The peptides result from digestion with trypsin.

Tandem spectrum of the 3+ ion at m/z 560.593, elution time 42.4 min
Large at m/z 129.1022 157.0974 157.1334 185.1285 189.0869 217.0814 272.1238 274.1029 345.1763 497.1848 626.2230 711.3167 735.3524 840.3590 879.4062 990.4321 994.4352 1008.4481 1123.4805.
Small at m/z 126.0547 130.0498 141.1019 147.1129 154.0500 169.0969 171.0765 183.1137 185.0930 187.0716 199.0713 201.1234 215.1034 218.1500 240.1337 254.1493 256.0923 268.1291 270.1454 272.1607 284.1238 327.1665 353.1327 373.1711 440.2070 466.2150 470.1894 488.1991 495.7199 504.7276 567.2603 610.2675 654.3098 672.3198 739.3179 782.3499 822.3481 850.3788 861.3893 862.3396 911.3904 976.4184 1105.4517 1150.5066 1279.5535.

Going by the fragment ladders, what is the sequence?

The precursor ion (m/z 560.593, charge 3+) has a neutral mass of 1678.757 Da.

In the y series, reading runs from the C-terminus and begins at water plus a proton (19.018):
y1 147.1129: +128.0951 = K
y2 218.1500: +71.0371 = A
y3 626.2230: +408.0730 = C(+305.07)
y4 739.3179: +113.0949 = L/I
y5 840.3590: +101.0411 = T
y6 911.3904: +71.0314 = A
y7 1008.4481: +97.0577 = P
y8 1123.4805: +115.0324 = D
From the end of the y ladder to the whole peptide (MH+): 556.28 = a gap that this step does not resolve

b ladder (N-terminus first), start = proton (1.007):
b2 185.1285: +184.1212 = a gap that may be A + L/I (this step gives no order)
b3 272.1607: +87.0322 = S
b ion 672.3198: +400.1591 = a gap that this step does not resolve

The complement of y 1123.4805 lies 285.13 from b 272.1607: a gap that may be E + R, or V + W (this step gives no order)

From these steps alone: [184.1212]S[285.13]DPATLC[Glutathione]AK. Mass does not tell L from I, so L stands for either.

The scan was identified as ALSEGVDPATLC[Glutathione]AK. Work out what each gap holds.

AL weighs 184.121, for the gap of 184.1212.
EGV weighs 285.132, for the gap of 285.13.
Peptide mass: 1678.754 Da (calculated).

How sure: 90%
Fragment matches:
mz,ion
147.11,y1
218.15,y2
626.22,y3
739.32,y4
840.36,y5
911.39,y6
1008.45,y7
504.73,y7^2
1123.48,y8
185.13,b2
272.16,b3
672.32,b7
129.10,y1-18
201.12,y2-17
822.35,y5-18
990.43,y7-18
495.72,y7-18^2
254.15,b3-18
654.31,b7-18
157.13,a2
141.10,internal-PA-28
157.10,internal-GV
169.10,internal-PA
187.07,internal-EG
189.09,internal-SE-28
199.07,internal-SE-18
215.10,internal-VD
217.08,internal-SE
256.09,internal-SEG-18
270.15,internal-PAT
272.12,internal-GVD
274.10,internal-SEG
284.12,internal-DPA
373.17,internal-SEGV
862.34,internal-PATLC[Glutathione]A